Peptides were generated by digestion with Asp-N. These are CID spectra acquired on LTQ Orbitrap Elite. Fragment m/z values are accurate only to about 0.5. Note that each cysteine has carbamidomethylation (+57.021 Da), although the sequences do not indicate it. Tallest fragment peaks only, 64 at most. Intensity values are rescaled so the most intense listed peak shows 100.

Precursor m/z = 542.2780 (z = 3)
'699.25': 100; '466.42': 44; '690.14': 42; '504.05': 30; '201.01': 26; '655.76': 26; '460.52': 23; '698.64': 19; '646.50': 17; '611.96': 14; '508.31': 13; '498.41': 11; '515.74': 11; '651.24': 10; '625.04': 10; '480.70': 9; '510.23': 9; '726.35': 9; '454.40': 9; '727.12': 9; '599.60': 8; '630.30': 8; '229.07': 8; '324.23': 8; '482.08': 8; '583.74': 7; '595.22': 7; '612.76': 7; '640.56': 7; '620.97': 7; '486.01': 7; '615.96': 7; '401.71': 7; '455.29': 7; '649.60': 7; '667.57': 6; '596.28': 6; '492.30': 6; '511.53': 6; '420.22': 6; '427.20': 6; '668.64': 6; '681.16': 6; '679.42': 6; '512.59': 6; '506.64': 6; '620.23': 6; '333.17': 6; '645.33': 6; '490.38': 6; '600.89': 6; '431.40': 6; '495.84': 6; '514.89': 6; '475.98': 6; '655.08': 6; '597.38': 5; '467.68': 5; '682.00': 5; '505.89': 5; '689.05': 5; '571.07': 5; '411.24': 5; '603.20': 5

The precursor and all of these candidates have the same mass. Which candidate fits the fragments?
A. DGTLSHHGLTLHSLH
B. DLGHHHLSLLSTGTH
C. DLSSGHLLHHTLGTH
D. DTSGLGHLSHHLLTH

DLSSGHLLHHTLGTH, choice C.

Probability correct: 0.99
Ion assignments: y4 427.20, y11++ 611.96, y12++ 655.76, y13++ 699.25, y13+++ 466.42, y14+++ 504.05, b2 229.07, b9++ 480.70, y5-H2O 510.23, y12-H2O++ 646.50, y13-H2O++ 690.14, b14-H2O++ 726.35, a2 201.01